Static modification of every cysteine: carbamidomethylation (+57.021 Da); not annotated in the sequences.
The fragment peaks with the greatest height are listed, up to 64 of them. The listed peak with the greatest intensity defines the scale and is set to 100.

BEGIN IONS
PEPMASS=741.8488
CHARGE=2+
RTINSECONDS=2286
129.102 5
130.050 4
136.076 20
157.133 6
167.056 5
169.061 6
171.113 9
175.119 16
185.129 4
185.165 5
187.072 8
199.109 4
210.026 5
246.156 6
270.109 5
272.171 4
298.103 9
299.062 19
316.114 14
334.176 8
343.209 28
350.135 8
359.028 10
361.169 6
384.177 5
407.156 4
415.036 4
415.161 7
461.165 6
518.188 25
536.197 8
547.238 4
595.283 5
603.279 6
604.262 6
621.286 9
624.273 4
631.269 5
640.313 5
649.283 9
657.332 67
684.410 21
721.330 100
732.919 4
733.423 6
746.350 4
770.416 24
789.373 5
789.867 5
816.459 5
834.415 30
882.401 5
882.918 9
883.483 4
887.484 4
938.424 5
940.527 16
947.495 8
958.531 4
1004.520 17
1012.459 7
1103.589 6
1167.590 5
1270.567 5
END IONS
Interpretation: EGEYGIIPGSM(ox)GTR (very strong, 99%)
Modified residues: oxidation on M11
Elemental formula: C62H99N17O23S
Cleavages seen: 8 of 13
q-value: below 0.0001
Protein match: 3'-phosphate/5'-hydroxy nucleic acid ligase (FRAAL4283, Q0RHU8)
Residues: 302-315
Taxon: Frankia alni
Observed mass: 1481.683 Da
Matched peaks:
175.12  y1
624.27  y6
721.33  y7
361.17  y7^2
834.42  y8
947.50  y9
1004.52  y10
1167.59  y11
187.07  b2
316.11  b3
536.20  b5
649.28  b6
657.33  y7-CH4SO
770.42  y8-CH4SO
940.53  y10-CH4SO
1103.59  y11-CH4SO
169.06  b2-H2O
298.10  b3-H2O
461.17  b4-H2O
518.19  b5-H2O
631.27  b6-H2O
621.29  a6
171.11  int. GI
334.18  int. YGI
350.14  int. GEY
407.16  int. GEYG
136.08  immonium Y

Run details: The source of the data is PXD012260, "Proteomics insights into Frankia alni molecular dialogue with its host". Species: Frankia alni ACN14a. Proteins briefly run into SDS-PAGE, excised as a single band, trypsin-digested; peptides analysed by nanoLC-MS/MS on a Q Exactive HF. Conditions of this sample: strain: ACN14a. The protease here was trypsin.